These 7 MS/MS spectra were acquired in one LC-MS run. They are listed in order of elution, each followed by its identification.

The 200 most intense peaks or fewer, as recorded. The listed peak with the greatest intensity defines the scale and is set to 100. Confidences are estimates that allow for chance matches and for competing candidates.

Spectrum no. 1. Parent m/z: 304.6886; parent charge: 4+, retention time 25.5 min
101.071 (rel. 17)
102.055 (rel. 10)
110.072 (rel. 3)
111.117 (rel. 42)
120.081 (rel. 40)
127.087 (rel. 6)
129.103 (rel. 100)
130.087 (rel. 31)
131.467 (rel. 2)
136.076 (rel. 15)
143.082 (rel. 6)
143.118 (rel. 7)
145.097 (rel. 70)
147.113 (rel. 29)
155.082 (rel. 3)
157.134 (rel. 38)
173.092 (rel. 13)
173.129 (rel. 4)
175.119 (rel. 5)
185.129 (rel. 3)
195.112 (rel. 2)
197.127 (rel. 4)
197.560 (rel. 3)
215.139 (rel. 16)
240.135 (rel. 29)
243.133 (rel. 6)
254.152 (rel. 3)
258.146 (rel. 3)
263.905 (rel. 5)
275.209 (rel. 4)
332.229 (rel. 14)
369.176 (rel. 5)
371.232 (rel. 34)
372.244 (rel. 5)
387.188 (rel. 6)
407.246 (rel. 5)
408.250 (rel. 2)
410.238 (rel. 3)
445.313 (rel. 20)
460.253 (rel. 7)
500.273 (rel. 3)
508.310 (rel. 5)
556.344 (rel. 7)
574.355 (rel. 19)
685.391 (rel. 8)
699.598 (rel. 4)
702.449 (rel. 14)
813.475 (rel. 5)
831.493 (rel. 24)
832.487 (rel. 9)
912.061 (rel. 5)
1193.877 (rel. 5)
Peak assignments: 102.06 is Imm-E; 129.10 is y_1-H2O; 130.09 is y_1-NH3; 147.11 is y_1; 173.13 is a_2; 254.15 is b_3-H2O; 275.21 is y_2; 332.23 is y_3; 369.18 is internal-EKE-H2O; 387.19 is internal-EKE; 407.25 is y_7-H2O 2+; 445.31 is y_4; 500.27 is internal-IEKE; 508.31 is y_9 2+; 556.34 is y_5-H2O; 574.36 is y_5; 702.45 is y_6; 813.48 is y_7-H2O; 831.49 is y_7
First choice: VTAIEKELGKK [99%]
Elemental formula: C54H98N14O17; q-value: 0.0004; Neutral mass: 1214.725 Da

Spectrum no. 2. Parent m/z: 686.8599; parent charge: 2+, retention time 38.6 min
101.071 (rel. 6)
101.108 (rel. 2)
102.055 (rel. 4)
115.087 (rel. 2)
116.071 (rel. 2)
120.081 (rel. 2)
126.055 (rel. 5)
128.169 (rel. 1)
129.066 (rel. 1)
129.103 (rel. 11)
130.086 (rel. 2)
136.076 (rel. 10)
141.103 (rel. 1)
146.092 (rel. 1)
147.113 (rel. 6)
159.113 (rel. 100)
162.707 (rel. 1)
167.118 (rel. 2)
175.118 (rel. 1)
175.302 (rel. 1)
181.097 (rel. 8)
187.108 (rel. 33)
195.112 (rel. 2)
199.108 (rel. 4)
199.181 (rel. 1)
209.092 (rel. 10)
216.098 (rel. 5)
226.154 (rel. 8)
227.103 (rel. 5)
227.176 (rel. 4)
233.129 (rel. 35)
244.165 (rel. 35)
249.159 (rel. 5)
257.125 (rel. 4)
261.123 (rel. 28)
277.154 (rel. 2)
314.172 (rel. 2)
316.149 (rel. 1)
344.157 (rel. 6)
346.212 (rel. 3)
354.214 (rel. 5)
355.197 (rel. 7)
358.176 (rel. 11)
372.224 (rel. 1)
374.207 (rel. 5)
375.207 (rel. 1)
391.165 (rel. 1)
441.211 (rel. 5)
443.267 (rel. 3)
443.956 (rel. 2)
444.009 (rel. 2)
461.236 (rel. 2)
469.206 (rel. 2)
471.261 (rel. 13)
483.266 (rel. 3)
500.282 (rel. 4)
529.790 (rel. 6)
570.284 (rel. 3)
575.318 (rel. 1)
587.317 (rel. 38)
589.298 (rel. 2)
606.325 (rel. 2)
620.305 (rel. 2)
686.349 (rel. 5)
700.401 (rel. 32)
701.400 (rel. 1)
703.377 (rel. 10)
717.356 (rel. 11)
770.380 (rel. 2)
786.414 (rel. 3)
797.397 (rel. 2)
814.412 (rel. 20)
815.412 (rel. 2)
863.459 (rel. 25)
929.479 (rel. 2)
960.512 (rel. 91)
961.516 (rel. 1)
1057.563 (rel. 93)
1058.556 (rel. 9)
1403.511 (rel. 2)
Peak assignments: 101.07 is Imm-Q; 101.11 is Imm-K; 102.06 is Imm-E; 129.10 is y_1-H2O; 130.09 is y_1-NH3; 136.08 is Imm-Y; 147.11 is y_1; 159.11 is a_2; 167.12 is internal-PP-CO; 187.11 is b_2; 195.11 is internal-PP; 199.11 is internal-EP-CO; 209.09 is internal-EP-H2O; 216.10 is internal-SQ; 226.15 is y_2-H2O; 227.10 is internal-EP; 233.13 is internal-PY-CO; 244.17 is y_2; 249.16 is internal-YI-CO; 257.13 is internal-QQ; 261.12 is internal-PY; 277.15 is internal-YI; 316.15 is b_3; 344.16 is internal-SQQ; 354.21 is y_3-H2O; 355.20 is y_3-NH3; 358.18 is internal-PPY; 372.22 is y_3; 374.21 is internal-PYI; 375.21 is internal-PYI iso1; 441.21 is internal-SQQP; 461.24 is internal-PYIS; 471.26 is internal-PPYI; 500.28 is y_4; 570.28 is y_5-NH3; 587.32 is y_5; 589.30 is internal-PYISQ; 686.35 is internal-PPYISQ; 700.40 is y_6; 701.40 is y_6 iso1; 717.36 is internal-PYISQQ; 786.41 is b_7; 863.46 is y_7; 960.51 is y_8; 961.52 is y_8 iso1; 1057.56 is y_9
First choice: SVEPPYISQQPK [99%]
Elemental formula: C62H97N15O20; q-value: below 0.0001; Neutral mass: 1371.705 Da

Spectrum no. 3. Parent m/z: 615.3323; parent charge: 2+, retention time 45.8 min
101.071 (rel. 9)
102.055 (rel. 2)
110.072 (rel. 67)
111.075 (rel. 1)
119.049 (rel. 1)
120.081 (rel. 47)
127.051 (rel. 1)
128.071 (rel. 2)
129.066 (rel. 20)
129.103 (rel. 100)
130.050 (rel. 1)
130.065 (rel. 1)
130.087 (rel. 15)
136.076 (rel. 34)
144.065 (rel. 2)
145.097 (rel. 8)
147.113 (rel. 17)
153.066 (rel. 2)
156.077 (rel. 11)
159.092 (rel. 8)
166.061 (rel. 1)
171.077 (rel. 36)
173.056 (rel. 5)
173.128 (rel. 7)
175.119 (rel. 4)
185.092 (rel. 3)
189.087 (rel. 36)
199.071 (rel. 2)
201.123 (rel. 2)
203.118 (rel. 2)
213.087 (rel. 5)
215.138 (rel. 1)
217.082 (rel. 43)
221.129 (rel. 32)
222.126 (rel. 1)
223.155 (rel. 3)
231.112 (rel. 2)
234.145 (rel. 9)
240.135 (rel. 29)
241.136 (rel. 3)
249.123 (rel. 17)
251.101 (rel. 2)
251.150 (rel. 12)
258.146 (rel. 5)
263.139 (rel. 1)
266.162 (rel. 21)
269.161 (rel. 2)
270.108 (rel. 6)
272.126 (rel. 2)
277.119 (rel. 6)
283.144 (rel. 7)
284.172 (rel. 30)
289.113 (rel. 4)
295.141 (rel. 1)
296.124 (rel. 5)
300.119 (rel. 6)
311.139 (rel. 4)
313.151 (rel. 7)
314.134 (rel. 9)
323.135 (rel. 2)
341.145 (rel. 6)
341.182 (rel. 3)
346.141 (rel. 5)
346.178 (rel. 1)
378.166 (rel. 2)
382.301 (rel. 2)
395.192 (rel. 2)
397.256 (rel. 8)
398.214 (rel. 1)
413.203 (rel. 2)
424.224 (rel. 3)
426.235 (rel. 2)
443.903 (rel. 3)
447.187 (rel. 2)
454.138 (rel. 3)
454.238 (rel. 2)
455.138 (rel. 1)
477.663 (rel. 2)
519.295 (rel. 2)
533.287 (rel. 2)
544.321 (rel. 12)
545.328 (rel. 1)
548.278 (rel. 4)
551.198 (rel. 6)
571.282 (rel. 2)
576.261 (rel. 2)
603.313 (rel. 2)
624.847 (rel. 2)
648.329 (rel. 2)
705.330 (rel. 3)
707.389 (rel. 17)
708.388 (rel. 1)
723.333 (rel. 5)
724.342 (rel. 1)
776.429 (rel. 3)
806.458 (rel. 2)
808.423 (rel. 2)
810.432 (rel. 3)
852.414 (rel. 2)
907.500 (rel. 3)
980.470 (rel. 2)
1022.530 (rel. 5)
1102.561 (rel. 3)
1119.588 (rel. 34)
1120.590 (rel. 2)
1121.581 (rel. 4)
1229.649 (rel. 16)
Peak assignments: 101.07 is Imm-Q; 102.06 is Imm-E; 129.10 is y_1-H2O; 130.09 is y_1-NH3; 147.11 is y_1; 159.09 is Imm-W; 234.15 is y_2; 270.11 is b_3; 313.15 is a_4; 323.14 is b_4-H2O; 341.15 is b_4; 519.30 is y_4; 648.33 is y_5; 776.43 is y_6; 810.43 is b_8; 1229.65 is precursor
First choice: [-17.0265]-QGTAIKEVWSK [90%]
Elemental formula: C56H88N14O17; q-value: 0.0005; Neutral mass: 1228.650 Da
Further peaks fit a co-eluting peptide: TDTFEKPDTVYFLHK, 3+, precursor 614.31. Ions: 217.08 is b_2; 284.17 is y_2; 397.26 is y_3; 544.32 is y_4; 707.39 is y_5; 806.46 is y_6; 907.50 is y_7; 1022.53 is y_8; 1119.59 is y_9

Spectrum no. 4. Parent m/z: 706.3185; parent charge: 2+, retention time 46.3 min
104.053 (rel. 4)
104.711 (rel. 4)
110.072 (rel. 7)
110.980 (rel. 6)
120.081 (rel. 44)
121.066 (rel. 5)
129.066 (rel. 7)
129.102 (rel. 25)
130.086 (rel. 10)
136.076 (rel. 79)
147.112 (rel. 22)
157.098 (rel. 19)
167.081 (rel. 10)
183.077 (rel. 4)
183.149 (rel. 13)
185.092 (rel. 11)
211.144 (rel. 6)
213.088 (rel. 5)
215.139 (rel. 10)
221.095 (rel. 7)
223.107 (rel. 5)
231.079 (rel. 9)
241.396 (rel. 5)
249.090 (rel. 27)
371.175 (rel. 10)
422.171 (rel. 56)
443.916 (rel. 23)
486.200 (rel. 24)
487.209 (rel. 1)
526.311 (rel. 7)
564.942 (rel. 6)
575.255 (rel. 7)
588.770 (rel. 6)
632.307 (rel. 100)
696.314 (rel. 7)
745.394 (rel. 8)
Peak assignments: 104.05 is Imm-M; 129.10 is y_1-H2O; 130.09 is y_1-NH3; 147.11 is y_1; 183.15 is internal-LP-CO; 185.09 is b_2-CH4SO; 211.14 is internal-LP; 221.10 is a_2; 231.08 is b_2-H2O; 249.09 is b_2; 371.18 is internal-PIC[+57.0215]; 422.17 is y_3; 486.20 is internal-PIC[+57.0215]D; 632.31 is y_5; 745.39 is y_6
First choice: M[+15.9949]TTADMLPIC[+57.0215]DK [90%]
Elemental formula: C57H98N14O21S3; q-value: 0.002; Neutral mass: 1410.622 Da

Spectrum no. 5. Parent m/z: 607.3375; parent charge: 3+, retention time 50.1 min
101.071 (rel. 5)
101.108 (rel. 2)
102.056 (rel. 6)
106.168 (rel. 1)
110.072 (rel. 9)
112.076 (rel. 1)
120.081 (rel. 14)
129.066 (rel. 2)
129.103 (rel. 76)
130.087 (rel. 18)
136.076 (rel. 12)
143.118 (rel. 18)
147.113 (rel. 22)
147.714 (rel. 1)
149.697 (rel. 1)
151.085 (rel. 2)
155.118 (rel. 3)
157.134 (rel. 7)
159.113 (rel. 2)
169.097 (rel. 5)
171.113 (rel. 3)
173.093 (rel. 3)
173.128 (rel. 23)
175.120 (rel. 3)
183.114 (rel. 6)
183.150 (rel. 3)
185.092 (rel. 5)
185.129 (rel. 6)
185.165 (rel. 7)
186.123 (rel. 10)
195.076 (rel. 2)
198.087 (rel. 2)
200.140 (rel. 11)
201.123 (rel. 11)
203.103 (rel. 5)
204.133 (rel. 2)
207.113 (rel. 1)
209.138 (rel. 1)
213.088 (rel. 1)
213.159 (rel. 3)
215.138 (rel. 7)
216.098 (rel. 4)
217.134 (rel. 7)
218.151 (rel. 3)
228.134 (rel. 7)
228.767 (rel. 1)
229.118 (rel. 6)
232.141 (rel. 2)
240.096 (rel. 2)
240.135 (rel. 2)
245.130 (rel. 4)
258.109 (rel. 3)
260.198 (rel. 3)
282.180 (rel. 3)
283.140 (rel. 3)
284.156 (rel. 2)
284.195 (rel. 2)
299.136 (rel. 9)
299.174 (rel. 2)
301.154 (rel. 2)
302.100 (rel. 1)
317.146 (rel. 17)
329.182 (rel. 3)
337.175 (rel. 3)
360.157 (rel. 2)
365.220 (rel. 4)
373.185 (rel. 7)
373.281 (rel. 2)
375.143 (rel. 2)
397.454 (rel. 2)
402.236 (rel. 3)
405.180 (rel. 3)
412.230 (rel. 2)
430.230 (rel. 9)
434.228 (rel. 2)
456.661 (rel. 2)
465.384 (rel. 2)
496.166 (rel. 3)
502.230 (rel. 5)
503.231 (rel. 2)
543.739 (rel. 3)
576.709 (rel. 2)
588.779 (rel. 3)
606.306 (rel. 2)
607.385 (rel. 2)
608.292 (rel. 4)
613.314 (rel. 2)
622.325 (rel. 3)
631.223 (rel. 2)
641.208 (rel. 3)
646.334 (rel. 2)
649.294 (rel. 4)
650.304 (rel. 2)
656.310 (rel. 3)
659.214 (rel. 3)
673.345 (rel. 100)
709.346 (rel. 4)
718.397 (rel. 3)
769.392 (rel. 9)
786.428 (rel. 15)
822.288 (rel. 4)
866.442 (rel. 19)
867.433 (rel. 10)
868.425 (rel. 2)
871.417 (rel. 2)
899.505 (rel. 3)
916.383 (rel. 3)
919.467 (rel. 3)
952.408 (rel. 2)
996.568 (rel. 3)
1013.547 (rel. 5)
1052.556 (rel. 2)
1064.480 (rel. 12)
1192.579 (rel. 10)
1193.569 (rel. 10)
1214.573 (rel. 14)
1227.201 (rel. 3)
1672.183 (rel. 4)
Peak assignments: 101.07 is Imm-Q; 101.11 is a_1; 102.06 is Imm-E; 120.08 is Imm-F; 129.10 is y_1-H2O; 130.09 is y_1-NH3; 147.11 is y_1; 183.11 is y_3 2+; 200.14 is b_2; 201.12 is y_2-NH3; 218.15 is y_2; 365.22 is y_3; 622.33 is y_5; 769.39 is y_6; 866.44 is y_7
First choice: KALVELDGKPFQEFAK [90%]
Elemental formula: C85H134N20O24; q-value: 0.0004; Neutral mass: 1818.991 Da
Further peaks fit a co-eluting peptide: TTNLLPAIC[+57.0215]GR, 2+, precursor 608.33. Ions: 175.12 is y_1; 203.10 is b_2; 232.14 is y_2; 317.15 is b_3; 430.23 is b_4; 673.35 is y_6; 786.43 is y_7

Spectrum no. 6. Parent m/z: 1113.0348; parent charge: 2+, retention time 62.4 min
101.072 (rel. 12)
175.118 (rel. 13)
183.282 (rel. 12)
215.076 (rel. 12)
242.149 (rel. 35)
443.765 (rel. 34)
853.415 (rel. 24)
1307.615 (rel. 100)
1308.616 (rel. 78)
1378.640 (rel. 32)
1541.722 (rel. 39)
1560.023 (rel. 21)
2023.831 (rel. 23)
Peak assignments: 101.07 is Imm-Q; 175.12 is y_1; 242.15 is b_2; 853.42 is y_7; 1307.62 is y_11; 1308.62 is y_11 iso1; 1541.72 is y_13
First choice: LQQAGWYAPEIDFSQNTTR [90%]
Elemental formula: C99H145N27O32; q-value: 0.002; Neutral mass: 2224.055 Da

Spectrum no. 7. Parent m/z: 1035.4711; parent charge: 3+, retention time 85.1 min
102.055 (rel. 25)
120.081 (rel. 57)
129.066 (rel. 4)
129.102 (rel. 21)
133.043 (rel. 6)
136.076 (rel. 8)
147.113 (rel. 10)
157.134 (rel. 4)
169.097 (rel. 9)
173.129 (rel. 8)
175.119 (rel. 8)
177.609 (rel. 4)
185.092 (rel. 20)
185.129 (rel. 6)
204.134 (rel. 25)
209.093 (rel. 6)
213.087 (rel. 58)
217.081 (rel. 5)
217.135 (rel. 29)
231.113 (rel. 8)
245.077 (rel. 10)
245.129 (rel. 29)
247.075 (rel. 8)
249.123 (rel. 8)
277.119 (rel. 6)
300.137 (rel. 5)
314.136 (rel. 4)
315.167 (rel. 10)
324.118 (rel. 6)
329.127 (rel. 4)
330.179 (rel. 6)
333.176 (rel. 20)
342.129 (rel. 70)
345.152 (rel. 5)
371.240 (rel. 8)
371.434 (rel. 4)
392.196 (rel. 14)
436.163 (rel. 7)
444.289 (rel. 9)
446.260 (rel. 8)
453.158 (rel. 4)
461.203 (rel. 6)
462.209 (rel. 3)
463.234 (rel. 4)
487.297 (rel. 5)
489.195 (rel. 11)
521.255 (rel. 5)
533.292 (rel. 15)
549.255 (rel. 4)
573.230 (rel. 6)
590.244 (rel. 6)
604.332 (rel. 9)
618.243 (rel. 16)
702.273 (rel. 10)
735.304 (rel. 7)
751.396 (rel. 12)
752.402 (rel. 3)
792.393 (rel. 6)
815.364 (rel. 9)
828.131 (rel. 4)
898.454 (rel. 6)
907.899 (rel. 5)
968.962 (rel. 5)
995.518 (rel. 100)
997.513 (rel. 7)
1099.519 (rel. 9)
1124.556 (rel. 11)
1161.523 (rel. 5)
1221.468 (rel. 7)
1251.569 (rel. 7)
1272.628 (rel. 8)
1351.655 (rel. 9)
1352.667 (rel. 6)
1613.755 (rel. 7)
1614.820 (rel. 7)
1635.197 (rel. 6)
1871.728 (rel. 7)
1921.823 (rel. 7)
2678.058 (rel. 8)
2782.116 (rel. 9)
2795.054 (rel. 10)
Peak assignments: 102.06 is Imm-E; 120.08 is Imm-F; 129.10 is y_1-H2O; 133.04 is Imm-C(cam); 147.11 is y_1; 157.13 is a_2; 185.13 is b_2; 204.13 is y_2; 300.14 is internal-PAM; 315.17 is y_3-H2O; 324.12 is internal-EPD-H2O; 329.13 is internal-C[+57.0215]PA; 333.18 is y_3; 342.13 is internal-EPD; 392.20 is internal-PFF; 436.16 is internal-AFGC[+57.0215]; 446.26 is y_4; 463.23 is internal-PFFA; 489.20 is internal-PDEF; 521.26 is a_5; 533.29 is y_5; 549.26 is b_5; 573.23 is internal-PAMGSE; 604.33 is y_6; 618.24 is internal-PDEFE; 751.40 is y_7; 752.40 is y_7 iso1; 995.52 is y_9; 1124.56 is y_10
First choice: IAFGC[+57.0215]PAMGSEELEPDEFEPFFASIEGK [90%]
Elemental formula: C140H202N30O46S2; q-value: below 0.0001; Neutral mass: 3103.391 Da

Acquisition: Recorded for this sample: material: cell pellet. The digesting enzyme was trypsin. Acquisition instrument: Q Exactive.